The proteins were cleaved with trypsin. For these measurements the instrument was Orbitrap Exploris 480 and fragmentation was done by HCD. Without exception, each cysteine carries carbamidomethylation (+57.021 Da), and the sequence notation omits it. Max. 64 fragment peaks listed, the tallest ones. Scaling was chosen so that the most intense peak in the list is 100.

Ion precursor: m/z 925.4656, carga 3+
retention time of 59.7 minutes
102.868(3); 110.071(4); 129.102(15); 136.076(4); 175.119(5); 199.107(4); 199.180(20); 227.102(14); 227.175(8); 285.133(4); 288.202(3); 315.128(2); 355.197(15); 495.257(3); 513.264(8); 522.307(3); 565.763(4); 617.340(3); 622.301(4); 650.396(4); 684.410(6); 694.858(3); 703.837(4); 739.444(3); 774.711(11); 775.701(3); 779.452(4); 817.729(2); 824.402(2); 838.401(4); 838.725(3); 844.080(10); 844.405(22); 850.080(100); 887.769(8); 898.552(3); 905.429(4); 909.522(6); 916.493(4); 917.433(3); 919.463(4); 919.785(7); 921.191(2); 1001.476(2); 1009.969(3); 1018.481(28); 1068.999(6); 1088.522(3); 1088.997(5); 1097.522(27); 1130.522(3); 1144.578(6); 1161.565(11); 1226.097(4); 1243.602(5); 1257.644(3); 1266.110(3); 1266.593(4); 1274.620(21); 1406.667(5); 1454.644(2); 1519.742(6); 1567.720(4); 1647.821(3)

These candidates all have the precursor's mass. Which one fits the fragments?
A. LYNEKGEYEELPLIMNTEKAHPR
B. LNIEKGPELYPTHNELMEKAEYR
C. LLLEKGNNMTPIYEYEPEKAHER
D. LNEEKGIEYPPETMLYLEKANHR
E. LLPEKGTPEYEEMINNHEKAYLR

E, LLPEKGTPEYEEMINNHEKAYLR.

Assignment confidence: 0.99
Fragment assignments: 110.071: imm. H, 136.076: imm. Y, 175.119: y1, 199.180: a2, 227.175: b2, 288.202: y2, 355.197: internal-PEK, 513.264: internal-PEKGT, 522.307: y4, 650.396: y5, 694.858: y11^2, 739.444: b7, 779.452: y6, 817.729: y20^3, 850.080: y21^3, 887.769: y22^3, 905.429: y14^2, 916.493: y7, 919.463: parent-H2O^3, 919.785: parent-NH3^3, 1009.969: y16-NH3^2, 1018.481: y16^2, 1068.999: y17^2, 1088.522: y18-H2O^2, 1088.997: y18-NH3^2, 1097.522: y18^2, 1144.578: y9, 1161.565: y19^2, 1226.097: y20^2, 1257.644: b11, 1266.110: y21-NH3^2, 1274.620: y21^2